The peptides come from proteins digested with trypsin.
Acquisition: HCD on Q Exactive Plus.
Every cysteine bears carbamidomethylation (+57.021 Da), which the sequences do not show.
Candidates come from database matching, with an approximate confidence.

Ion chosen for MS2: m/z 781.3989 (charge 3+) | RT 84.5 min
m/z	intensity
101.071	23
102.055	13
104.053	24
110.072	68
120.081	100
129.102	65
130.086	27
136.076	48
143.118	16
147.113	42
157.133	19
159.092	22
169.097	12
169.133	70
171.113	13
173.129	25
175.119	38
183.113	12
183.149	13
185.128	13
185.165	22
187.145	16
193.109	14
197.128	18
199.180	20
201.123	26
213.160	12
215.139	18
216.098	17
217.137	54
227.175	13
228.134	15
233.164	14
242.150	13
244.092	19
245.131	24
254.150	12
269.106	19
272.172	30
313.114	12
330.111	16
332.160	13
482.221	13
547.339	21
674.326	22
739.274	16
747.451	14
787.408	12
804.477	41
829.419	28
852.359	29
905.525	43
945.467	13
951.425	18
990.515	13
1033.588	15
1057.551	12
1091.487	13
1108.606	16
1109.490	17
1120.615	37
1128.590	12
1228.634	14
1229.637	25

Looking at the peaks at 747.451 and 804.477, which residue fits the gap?
The gap is 57.026, which matches glycine (G), residue mass 57.021.

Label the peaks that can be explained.
y1 at 175.12 | y2 at 272.17 | y4 at 547.34 | y6 at 747.45 | y7 at 804.48 | y8 at 905.53 | y9 at 1033.59 | y10 at 1120.62 | b7 at 739.27 | b8 at 852.36 | b9 at 951.43 | b11 at 1109.49 | b11-H2O at 1091.49 | internal GAI at 242.15 | imm. Q at 101.07 | imm. H at 110.07 | imm. F at 120.08 | imm. W at 159.09

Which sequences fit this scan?
N(deam)DWHGGAIVSALSQTGSLFKPR
Est. probability: 0.95